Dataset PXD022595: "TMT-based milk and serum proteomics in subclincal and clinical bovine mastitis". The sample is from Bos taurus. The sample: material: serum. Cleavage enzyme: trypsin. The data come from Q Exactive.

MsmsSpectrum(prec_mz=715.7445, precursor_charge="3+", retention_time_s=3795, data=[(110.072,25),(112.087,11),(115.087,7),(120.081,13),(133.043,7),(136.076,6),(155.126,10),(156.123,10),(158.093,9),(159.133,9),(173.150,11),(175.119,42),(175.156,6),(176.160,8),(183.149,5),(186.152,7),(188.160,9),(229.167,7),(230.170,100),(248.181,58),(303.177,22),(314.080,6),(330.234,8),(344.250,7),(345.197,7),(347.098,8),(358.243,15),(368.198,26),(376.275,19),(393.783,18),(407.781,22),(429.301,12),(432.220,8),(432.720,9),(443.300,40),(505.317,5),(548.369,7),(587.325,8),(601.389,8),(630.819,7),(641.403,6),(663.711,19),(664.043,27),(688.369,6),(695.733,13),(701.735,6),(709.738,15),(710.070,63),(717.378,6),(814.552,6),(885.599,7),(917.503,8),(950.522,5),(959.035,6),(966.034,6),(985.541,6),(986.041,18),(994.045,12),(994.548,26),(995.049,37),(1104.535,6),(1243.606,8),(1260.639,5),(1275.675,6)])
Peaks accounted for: 175.119 y1+ | 303.177 y3+ | 432.220 y4+ | 368.198 y6++ | 432.720 y7++ | 1260.639 y11+ | 630.819 y11++ | 358.243 b2++ | 814.552 b3+ | 407.781 b3++ | 885.599 b4+ | 443.300 b4++ | 548.369 b6++ | 641.403 b8++ | 158.093 y1-NH3+ | 717.378 y6-H2O+ | 1243.606 y11-NH3+ | 330.234 a1+ | 709.738 parent-H2O+++ | 710.070 parent-NH3+++ | 112.087 imm(R-NH3) | 120.081 imm(F) | 230.170 tag ion
Match: (tmt)-QK(tmt)VAPLGEEFREGAR (confident)
PTMs: a TMT 6/10/11-plex tag on the N-terminus and a TMT 6/10/11-plex tag on K2; Elemental formula: C89[13C]8H159N25[15N]2O27; Calculated monoisotopic mass: 2144.2108 Da; Precursor mass error: +0.4 ppm; Backbone bonds with an ion: 9 of 14; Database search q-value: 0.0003; From protein: Apolipoprotein A-I (APOA1, P15497); Location: 140-154